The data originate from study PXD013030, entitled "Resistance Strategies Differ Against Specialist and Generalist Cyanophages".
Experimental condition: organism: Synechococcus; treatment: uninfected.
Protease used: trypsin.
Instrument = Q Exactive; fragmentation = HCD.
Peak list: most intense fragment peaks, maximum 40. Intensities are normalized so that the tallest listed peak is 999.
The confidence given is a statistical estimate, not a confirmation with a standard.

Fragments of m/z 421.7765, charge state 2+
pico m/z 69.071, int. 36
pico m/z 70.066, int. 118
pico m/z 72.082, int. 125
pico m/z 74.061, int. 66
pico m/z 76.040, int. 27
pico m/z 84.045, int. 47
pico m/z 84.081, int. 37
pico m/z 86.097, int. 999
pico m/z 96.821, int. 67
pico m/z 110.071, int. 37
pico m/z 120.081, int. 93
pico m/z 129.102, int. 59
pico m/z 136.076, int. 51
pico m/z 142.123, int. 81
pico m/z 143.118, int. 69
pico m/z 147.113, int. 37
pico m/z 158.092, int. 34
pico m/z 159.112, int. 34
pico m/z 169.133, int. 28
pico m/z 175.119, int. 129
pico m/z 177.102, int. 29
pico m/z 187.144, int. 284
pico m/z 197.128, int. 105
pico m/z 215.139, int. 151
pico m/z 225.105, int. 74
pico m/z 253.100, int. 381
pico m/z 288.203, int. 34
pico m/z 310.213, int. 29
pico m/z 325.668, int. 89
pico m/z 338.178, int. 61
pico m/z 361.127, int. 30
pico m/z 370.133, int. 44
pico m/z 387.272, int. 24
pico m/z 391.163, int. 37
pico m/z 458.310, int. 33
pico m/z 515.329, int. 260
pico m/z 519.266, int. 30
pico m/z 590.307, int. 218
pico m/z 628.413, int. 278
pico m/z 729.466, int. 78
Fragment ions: 175.119 y1, 288.203 y2, 387.272 y3, 458.310 y4, 515.329 y5, 628.413 y6, 729.466 y7, 215.139 b2, 158.092 y1-NH3, 197.128 b2-H2O, 310.213 b3-H2O, 187.144 a2, 72.082 Imm-V, 74.061 Imm-T, 86.097 Imm-L/I
Putative peptide: ITLGAVIR
Probability: 99%
Mods: none
Chemical formula: C38H71N11O10
Intensity explained: 59%
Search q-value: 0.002
Termini: one end was not made by the enzyme